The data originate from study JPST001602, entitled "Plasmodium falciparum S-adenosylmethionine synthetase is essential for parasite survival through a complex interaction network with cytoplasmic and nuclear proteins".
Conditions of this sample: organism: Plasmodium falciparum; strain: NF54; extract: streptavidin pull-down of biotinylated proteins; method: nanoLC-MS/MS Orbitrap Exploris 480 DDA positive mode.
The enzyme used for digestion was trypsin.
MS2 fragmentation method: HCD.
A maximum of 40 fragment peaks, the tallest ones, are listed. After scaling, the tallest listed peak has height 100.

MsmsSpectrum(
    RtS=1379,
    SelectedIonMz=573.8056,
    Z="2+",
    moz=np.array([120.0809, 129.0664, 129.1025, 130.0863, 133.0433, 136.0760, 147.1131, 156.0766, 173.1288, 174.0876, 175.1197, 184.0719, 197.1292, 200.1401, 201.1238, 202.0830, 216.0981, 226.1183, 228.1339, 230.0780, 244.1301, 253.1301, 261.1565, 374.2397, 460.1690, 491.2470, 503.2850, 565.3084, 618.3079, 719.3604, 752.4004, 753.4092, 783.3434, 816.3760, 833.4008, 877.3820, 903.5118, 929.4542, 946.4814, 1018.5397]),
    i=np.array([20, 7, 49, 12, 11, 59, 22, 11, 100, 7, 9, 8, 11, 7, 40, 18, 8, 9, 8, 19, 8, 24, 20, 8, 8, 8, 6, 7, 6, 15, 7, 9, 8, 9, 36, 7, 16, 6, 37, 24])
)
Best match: SIINTDEINK
ID confidence: 0.99
Chemical formula: C48H83N13O19
Calculated monoisotopic mass: 1145.5928 Da
Share of listed intensity explained: 57%
Bonds covered: 8 of 9
Neutral mass: 1145.597 Da
Residues the ladder does not order: S1-I2
Labelled peaks:
* 173.1288 = a2+
* 129.1025 = y1-H2O+
* 201.1238 = b2+
* 946.4814 = y8+
* 833.4008 = y7+
* 147.1131 = y1+
* 261.1565 = y2+
* 719.3604 = y6+
* 130.0863 = y1-NH3+
* 816.3760 = y7-NH3+
* 244.1301 = y2-NH3+
* 228.1339 = internal-IN
* 460.1690 = internal-NTDE
* 374.2397 = y3+
* 216.0981 = internal-NT
* 200.1401 = internal-IN-CO
* 618.3079 = y5+
* 929.4542 = y8-NH3+
* 503.2850 = y4+